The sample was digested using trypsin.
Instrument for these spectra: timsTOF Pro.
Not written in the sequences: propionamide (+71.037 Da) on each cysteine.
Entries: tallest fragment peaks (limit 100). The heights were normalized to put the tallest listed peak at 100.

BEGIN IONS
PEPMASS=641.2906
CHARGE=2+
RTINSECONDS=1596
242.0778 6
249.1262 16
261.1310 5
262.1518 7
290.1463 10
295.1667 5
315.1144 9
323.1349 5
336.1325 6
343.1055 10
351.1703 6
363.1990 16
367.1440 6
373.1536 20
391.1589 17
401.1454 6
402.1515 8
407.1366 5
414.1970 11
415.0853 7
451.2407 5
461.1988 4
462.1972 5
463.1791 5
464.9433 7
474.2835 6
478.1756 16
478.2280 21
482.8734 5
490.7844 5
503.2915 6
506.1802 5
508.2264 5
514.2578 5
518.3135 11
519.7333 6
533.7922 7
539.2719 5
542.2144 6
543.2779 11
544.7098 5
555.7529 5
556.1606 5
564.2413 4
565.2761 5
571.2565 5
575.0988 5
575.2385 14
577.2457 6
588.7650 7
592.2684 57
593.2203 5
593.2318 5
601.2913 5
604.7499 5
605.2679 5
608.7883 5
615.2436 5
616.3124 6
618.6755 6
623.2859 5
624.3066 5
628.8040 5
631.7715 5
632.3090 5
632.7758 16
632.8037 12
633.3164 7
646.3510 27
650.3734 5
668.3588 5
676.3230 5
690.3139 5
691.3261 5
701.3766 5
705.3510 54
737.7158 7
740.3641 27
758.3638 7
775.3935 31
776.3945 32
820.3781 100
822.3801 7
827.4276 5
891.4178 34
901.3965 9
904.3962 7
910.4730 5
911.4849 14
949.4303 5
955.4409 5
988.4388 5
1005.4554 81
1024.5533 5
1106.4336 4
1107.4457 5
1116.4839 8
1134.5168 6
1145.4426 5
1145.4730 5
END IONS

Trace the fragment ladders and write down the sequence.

The precursor sits at m/z 641.2906 with charge 2+, so the neutral mass is 1280.567 Da.

The y-ion series, read from the C-terminus, with a start of 19.018 (water plus a proton):
y2 262.1518: +243.1340 = perhaps D + K, or R + S (order unknown)
y3 363.1990: +101.0472 = T
y4 478.2280: +115.0290 = D
y5 592.2684: +114.0404 = N
y6 705.3510: +113.0826 = L/I
y7 820.3781: +115.0271 = D
y8 891.4178: +71.0397 = A
y9 1005.4554: +114.0376 = N
y10 1134.5168: +129.0614 = E
Gap from the last y ion to MH+: 147.06 = F

In the b series, reading runs from the N-terminus and begins at a proton (1.007):
b 391.1589: +390.1516 = unidentified residues
b 462.1972: +71.0383 = A
b 690.3139: +228.1167 = perhaps D + L/I, or E + V (order unknown)
b 1107.4457: +417.1318 = unidentified residues
Subtract the last b ion from the whole peptide (MH+, less water): 156.12 = R

The complement of y 262.1518 lies 87.02 from b 1107.4457: S

The spectrum is assigned to FENADLNDTSR, calculated mass 1280.563 Da. Note that the steps do not separate L from I.

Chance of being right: 99%
Peak identities:
249.1262,a2+
262.1518,y2+
363.1990,y3+
373.1536,b3-H2O+
391.1589,b3+
414.1970,int NADL
461.1988,y4-NH3+
462.1972,b4+
478.2280,y4+
575.2385,y5-NH3+
592.2684,y5+
632.7758,prec-NH3++
690.3139,b6+
705.3510,y6+
820.3781,y7+
891.4178,y8+
988.4388,y9-NH3+
1005.4554,y9+
1107.4457,b10+
1116.4839,y10-H2O+
1134.5168,y10+